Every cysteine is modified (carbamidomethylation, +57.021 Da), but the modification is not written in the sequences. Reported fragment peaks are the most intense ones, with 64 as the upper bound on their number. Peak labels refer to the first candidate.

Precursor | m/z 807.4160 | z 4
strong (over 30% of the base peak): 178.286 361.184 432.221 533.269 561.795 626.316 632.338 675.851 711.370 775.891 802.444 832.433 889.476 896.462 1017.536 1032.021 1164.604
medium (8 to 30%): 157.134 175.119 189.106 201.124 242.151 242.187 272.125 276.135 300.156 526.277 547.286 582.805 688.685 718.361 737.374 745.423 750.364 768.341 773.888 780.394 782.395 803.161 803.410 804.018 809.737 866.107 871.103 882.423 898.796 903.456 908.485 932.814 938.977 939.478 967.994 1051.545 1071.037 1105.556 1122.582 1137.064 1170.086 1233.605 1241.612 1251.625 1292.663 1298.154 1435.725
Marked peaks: {"y(1)": 175.12, "internal-IS": 201.12, "internal-IQ": 242.15, "internal-QE(+14.02)": 272.13, "internal-QF": 276.14, "internal-AEV": 300.16, "y(3)": 361.18, "y(4)": 432.22, "b(9)^2": 526.28, "y(5)": 533.27, "b(10)^2": 561.80, "y(11)^2": 582.81, "b(11)^2": 626.32, "y(6)": 632.34, "b(12)^2": 675.85, "b(13)^2": 711.37, "y(13)^2": 718.36, "b(19)^3": 737.37, "y(7)": 745.42, "y(14)-NH3^2": 773.89, "b(14)^2": 775.89, "y(14)^2": 782.40, "y(8)": 802.44, "precursor-NH3^4": 803.16, "precursor-NH3^4 M+1": 803.41, "b(15)^2": 832.43, "y(9)": 889.48, "b(16)^2": 896.46, "b(24)^3": 898.80, "y(16)^2": 903.46, "b(8)": 908.49, "y(17)^2": 938.98, "y(17)^2 M+1": 939.48, "b(17)^2": 967.99, "y(10)": 1017.54, "b(18)^2": 1032.02, "b(9)": 1051.55, "b(19)^2": 1105.56, "b(10)": 1122.58, "y(11)": 1164.60, "b(11)-H2O": 1233.61, "b(22)^2": 1241.61, "b(11)": 1251.63, "y(12)": 1292.66, "b(23)^2": 1298.15, "y(13)": 1435.73}
Peptide call: KHEIISEAE(+14.02)AEVAEIQE(+14.02)QFQSGLVTAGER, 0.65; or KHE(+14.02)IISEAEAEVAEIQE(+14.02)QFQSGLVTAGER, 0.10; or KHEIISE(+14.02)AEAEVAEIQE(+14.02)QFQSGLVTAGER, 0.10; or something else, 0.15
The doubt is over which residue is modified.
From protein: DNA-directed RNA polymerase subunit beta' (rpoC, P0A8T8); Position in protein: 650-678; Protein's organism: Escherichia coli; Precursor neutral mass: 3225.635 Da

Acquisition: Origin (species): Escherichia coli. Conditions of this sample: fraction: peptide SEC fraction 5. Proteolytic enzyme: trypsin. Acquired on Orbitrap Fusion Lumos with HCD.